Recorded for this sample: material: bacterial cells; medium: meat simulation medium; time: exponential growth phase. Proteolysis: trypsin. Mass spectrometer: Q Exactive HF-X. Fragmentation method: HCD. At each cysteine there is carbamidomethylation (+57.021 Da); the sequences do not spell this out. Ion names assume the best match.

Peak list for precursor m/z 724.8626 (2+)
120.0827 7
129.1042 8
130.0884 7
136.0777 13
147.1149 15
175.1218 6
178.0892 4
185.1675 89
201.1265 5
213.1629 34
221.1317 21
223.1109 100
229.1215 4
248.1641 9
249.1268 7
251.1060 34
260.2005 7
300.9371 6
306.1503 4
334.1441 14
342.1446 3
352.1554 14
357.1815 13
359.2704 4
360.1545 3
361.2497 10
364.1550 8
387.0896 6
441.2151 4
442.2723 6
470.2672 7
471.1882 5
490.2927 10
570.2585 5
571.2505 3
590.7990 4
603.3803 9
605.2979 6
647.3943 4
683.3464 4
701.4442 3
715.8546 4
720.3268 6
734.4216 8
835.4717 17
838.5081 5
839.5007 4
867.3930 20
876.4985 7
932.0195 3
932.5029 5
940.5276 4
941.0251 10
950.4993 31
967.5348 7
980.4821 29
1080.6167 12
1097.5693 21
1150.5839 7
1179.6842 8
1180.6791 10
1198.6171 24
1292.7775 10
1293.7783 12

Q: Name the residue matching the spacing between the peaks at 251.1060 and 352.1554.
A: A residue mass of 101.0477, that of threonine (T), matches the observed gap of 101.0494.

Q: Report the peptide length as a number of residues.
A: The peptide has 12 residues.

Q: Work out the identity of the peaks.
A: 147.1149 (y1); 248.1641 (y2); 361.2497 (y3); 490.2927 (y4); 603.3803 (y5); 734.4216 (y6); 835.4717 (y7); 950.4993 (y8); 1097.5693 (y9); 1198.6171 (y10); 251.1060 (b2); 352.1554 (b3); 129.1042 (y1-H2O); 130.0884 (y1-NH3); 334.1441 (b3-H2O); 223.1109 (a2); 715.8546 (prec-H2O++); 221.1317 (TF-CO internal); 249.1268 (TF internal); 364.1550 (TFD internal); 120.0827 (imm F); 136.0777 (imm Y)

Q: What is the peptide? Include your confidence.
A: SYTFDTMLELTK
Est. probability: 0.99
Looks chimeric with: ADLGIIFDTDVDR, 2+, precursor 725.38. Ions: 175.1218 (y1); 357.1815 (b4); 470.2672 (b5); 605.2979 (y5); 720.3268 (y6); 867.3930 (y7); 980.4821 (y8); 1150.5839 (y10)